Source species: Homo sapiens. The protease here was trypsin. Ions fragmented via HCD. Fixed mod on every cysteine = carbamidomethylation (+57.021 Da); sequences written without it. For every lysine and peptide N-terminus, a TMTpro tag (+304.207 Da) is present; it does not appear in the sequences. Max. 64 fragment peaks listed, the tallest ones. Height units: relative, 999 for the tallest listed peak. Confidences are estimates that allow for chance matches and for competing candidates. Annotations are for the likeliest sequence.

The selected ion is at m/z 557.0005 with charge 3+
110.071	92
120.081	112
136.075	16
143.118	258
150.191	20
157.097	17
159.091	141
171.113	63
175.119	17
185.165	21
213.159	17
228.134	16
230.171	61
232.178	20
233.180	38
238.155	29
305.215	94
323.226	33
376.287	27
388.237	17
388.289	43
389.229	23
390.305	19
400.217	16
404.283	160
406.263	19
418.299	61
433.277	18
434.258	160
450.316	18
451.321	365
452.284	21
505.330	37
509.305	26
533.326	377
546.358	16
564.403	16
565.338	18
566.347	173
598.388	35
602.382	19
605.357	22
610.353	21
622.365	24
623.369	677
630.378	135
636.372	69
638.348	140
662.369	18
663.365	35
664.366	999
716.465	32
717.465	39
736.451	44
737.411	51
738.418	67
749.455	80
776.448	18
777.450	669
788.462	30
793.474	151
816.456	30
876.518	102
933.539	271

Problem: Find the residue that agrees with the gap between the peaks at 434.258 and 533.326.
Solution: A difference of 99.068 is observed; it matches valine (V), residue mass 99.068.

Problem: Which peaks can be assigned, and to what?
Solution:
664.366 → b3+
623.369 → y3+
777.450 → b4+
533.326 → b2+
451.321 → y1+
933.539 → b6+
143.118 → int GI-CO
566.347 → y2+
434.258 → b1+
793.474 → y5+
876.518 → b5+
305.215 → tag ion
749.455 → a4+
636.372 → a3+
171.113 → int GI
736.451 → y4+
505.330 → a2+
605.357 → y3-H2O+
185.165 → int LV-CO
406.263 → a1+
776.448 → y5-NH3+
213.159 → int LV
388.237 → y5-H2O++
157.097 → int VG
228.134 → int GIG

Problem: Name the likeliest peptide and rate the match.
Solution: EVMLVGIGDK
Confidence in the match: 0.99

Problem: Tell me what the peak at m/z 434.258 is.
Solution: The ion b1+ accounts for m/z 434.258: the first residue (E), charge 1+.

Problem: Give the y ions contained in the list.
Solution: y1, y2, y3, y4 and y5.

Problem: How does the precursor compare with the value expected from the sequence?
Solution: Calculated m/z 556.9999 implies an error of +1.2 ppm.